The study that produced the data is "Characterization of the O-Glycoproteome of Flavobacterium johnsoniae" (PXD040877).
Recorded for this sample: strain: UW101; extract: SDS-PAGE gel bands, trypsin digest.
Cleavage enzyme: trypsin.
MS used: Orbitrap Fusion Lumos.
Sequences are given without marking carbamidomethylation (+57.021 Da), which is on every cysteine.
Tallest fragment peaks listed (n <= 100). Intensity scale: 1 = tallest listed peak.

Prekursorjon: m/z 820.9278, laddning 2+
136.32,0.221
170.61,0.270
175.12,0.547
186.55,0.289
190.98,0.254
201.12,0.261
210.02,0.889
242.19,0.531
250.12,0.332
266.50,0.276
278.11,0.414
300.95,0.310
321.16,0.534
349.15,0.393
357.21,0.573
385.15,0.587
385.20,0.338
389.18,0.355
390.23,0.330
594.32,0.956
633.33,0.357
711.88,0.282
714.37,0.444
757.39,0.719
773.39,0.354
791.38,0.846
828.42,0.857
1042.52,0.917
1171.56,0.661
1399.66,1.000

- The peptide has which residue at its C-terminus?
  K, that is, lysine.

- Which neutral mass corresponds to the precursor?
  Computed: 1639.841 Da. Method: (m/z − 1.00728) × 2.

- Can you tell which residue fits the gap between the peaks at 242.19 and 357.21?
  It works out to 115.02, which fits aspartate (D) (residue mass 115.03).

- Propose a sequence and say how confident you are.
  * LKDLEDVAYGFSGVK (confidence 0.99)

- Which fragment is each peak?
  - 242.19: b2
- 349.15: GFSG internal
- 357.21: b3
- 390.23: y4
- 594.32: y6
- 714.37: b6
- 757.39: y7
- 828.42: y8
- 1042.52: y10
- 1171.56: y11
- 1399.66: y13

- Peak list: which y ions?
  y4, y6, y7, y8, y10, y11 and y13.

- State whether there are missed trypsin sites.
  1: after K2.

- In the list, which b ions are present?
  b2, b3 and b6.